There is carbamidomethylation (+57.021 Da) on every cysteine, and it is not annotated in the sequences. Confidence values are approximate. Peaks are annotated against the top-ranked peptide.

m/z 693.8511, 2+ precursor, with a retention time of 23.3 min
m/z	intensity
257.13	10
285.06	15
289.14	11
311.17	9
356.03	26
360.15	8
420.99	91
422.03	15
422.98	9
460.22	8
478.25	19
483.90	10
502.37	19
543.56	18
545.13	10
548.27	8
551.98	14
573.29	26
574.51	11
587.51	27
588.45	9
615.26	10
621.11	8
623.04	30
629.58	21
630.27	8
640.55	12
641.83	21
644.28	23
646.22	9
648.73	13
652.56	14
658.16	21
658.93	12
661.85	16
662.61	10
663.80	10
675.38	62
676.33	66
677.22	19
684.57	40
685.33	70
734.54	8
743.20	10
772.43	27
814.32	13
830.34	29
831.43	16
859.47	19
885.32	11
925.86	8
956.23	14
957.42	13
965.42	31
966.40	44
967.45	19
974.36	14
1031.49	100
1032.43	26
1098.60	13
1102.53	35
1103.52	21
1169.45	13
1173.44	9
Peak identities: a4 (257.13); b4 (285.06); y3 (289.14); b5 (356.03); y4 (360.15); y6 (502.37); y13^2+ (551.98); y7 (573.29); y14^2+ (587.51); b8 (615.26); y15^2+ (623.04); y8 (644.28); precursor-H2O^2+ (684.57); y9 (772.43); b10 (814.32); y10 (859.47); b11 (885.32); y11 (974.36); y12 (1031.49); y12 13C (1032.43); b14 (1098.60); y13 (1102.53); y13 13C (1103.52); b15 (1169.45); y14 (1173.44)
Suggested sequence: AAAAAGDSQAAAAAAAK
Estimated confidence: 99%
Modifications: none | Elemental formula: C56H95N19O22 | Precursor error: -1.6 ppm | Explained intensity: 41% | Bonds covered: 13 of 16 | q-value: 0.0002 | Observed mass: 1385.688 Da

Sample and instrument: Protease for the digest: trypsin. MS/MS fragmentation: CID. Fragment m/z values are accurate only to about 0.5.